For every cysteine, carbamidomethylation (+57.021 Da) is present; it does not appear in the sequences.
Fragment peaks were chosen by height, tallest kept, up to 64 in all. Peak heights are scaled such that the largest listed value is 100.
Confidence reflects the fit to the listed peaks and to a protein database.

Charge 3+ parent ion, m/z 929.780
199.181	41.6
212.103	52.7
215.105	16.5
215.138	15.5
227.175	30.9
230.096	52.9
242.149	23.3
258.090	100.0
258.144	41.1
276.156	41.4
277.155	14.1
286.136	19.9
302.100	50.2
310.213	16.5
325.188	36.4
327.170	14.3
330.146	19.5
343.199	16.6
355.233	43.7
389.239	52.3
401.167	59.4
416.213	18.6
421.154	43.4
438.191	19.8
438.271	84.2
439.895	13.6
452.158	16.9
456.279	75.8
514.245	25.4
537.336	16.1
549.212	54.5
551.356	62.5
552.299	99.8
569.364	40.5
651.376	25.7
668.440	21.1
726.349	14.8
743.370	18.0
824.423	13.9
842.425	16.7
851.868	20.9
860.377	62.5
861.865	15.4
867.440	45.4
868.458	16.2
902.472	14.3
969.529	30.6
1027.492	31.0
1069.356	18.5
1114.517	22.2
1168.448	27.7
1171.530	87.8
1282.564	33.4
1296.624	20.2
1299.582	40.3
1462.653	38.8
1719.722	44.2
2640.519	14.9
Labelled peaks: a2 at 199.181; int(VD) at 215.105; int(TI) at 215.138; b2 at 227.175; int(PC-CO) at 230.096; int(IQ) at 242.149; int(PC) at 258.090; y2-H2O at 258.144; y2 at 276.156; int(YL) at 277.155; int(DAD) at 302.100; int(IQT-H2O) at 325.188; int(IQT) at 343.199; b3 at 355.233; y3 at 389.239; int(VDAD) at 401.167; int(PCY) at 421.154; b4-H2O at 438.271; int(CYQ) at 452.158; b4 at 456.279; y8^2+ at 514.245; int(PCYQ) at 549.212; b5-H2O at 551.356; y4 at 552.299; b5 at 569.364; y5 at 651.376; b6 at 668.440; y14-NH3^2+ at 851.868; y14^2+ at 860.377; y7 at 867.440; b9 at 969.529; y8 at 1027.492; y9 at 1114.517; y10 at 1171.530; y11-NH3 at 1282.564; y11 at 1299.582; y12 at 1462.653; y14 at 1719.722
Leading candidate: IIQTIVDADVPCYQGSCSEVYLEK [very strong]
Modifications: only the fixed ones
Elemental formula: C121H191N29O42S2
Theoretical neutral mass: 2786.3143 Da
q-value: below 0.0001
Source protein: Aminotransferase (DegT/DnrJ/EryC1/StrS-family) (Rmet_2724, Q1LJS9)
Protein positions: 315-338
Taxon: Cupriavidus metallidurans
Measured neutral mass: 2786.318 Da

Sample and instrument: Derived from Cupriavidus metallidurans CH34. Enzyme used for proteolysis: trypsin. MS/MS on Orbitrap Exploris 480, fragmentation by HCD.